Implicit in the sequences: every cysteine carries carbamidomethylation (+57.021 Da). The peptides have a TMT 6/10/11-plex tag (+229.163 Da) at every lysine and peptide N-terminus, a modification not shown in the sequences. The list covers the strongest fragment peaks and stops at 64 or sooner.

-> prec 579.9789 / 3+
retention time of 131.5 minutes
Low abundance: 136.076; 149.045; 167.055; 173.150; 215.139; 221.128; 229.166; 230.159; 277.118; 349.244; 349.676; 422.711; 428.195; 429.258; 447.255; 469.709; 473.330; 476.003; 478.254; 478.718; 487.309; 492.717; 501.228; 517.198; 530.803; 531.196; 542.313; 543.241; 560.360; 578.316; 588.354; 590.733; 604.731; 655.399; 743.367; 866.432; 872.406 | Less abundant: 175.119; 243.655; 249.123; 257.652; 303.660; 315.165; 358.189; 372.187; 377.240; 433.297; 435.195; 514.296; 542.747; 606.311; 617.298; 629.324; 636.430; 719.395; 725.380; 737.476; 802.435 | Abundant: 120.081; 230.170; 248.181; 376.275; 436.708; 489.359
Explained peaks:
y1 +K: 376.275
y2 +L: 489.359
y3 +F: 636.430
y4 +T: 737.476
b1 +F: 377.240
b2 +H: 514.296
b2²⁺: 257.652
b3 +D: 629.324
b3²⁺: 315.165
b4 +N: 743.367
b4²⁺: 372.187
b5 +E: 872.406
b5²⁺: 436.708
b6²⁺ +E: 501.228
b5-NH3²⁺: 428.195
b6-NH3²⁺: 492.717
b7-H2O²⁺: 542.747
b7-NH3²⁺: 543.241
a1: 349.244
internal TF-CO: 221.128
internal TF: 249.123
imm(F): 120.081
tag ion: 230.170
Peptide call: FHDNEETFLK - 0.99
Matched intensity: 57%
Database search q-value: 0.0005
Protein's organism: Homo sapiens
Observed mass: 1736.915 Da
Stretches of unproven order: none

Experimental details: Sampled organism(s): Homo sapiens. For digestion, trypsin was used. Fragment spectra were generated by HCD and measured on Q Exactive.